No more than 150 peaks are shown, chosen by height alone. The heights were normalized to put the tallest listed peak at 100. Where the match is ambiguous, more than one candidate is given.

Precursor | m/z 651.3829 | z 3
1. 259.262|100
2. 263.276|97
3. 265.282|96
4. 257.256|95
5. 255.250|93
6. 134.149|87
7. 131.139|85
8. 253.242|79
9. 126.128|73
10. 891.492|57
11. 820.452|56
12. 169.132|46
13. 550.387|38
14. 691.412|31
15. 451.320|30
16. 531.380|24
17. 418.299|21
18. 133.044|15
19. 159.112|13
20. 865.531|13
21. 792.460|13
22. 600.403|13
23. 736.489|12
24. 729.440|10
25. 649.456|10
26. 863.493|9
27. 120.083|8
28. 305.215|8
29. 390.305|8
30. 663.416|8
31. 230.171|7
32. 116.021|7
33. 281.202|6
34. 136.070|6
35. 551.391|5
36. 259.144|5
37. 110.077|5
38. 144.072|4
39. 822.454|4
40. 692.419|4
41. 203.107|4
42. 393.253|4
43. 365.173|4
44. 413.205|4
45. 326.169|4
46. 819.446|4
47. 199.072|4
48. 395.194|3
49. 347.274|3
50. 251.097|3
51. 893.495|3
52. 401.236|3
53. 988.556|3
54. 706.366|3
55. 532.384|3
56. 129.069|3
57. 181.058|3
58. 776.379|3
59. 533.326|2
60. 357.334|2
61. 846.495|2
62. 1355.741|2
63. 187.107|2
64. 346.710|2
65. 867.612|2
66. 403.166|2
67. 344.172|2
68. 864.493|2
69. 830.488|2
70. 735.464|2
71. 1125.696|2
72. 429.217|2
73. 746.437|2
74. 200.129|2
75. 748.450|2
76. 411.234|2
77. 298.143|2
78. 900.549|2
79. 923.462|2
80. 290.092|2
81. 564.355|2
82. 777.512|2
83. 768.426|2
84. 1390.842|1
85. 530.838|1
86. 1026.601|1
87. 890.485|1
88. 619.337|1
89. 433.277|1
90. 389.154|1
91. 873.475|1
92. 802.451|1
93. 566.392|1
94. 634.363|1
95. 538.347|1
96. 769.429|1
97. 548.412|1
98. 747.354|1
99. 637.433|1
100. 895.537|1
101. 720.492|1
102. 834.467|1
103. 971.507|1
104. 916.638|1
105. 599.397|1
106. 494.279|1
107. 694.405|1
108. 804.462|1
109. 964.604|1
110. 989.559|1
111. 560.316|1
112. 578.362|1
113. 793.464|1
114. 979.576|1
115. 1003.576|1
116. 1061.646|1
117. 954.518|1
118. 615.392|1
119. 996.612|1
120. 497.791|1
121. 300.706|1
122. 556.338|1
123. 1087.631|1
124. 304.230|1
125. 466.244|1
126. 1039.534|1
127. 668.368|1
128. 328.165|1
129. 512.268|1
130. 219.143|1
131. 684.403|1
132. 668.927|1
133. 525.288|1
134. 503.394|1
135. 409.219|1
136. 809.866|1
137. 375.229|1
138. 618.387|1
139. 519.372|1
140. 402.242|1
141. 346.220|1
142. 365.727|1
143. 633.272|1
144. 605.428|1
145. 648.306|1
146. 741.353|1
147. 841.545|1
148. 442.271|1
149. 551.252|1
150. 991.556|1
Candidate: (tmtpro)-ILC(cam)EAPVESVVK(tmtpro) (confidence 0.99)
Modified residues: a TMTpro tag on the N-terminus, carbamidomethylation on C3 and a TMTpro tag on K12
Error: -2.1 ppm
Matched intensity: 43%
Order taken from the database: none
Explained peaks:
126.128  reporter ion
131.139  reporter ion
133.044  imm(C(cam))
134.149  reporter ion
305.215  tag ion
326.169  int. PVE
390.305  a1
403.166  int. LC(cam)E
413.205  int. PVES
418.299  b1
451.320  y1
503.394  a2
512.268  int. PVESV
531.380  b2
532.384  b2 iso1
550.387  y2
551.391  y2 iso1
649.456  y3
663.416  a3
691.412  b3
692.419  b3 iso1
736.489  y4
792.460  a4
793.464  a4 iso1
802.451  b4-H2O
820.452  b4
863.493  a5
864.493  a5 iso1
865.531  y5
873.475  b5-H2O
891.492  b5
964.604  y6
988.556  b6
989.559  b6 iso1
1061.646  y7

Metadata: Source species: Cricetulus griseus. Sample details: run type: fraction series; strain: CHO-K1 GS; material: cells; extract: tryptic peptides, high pH reversed-phase fraction; fraction: fraction 3. The peptides result from digestion with trypsin. Acquired on timsTOF Pro.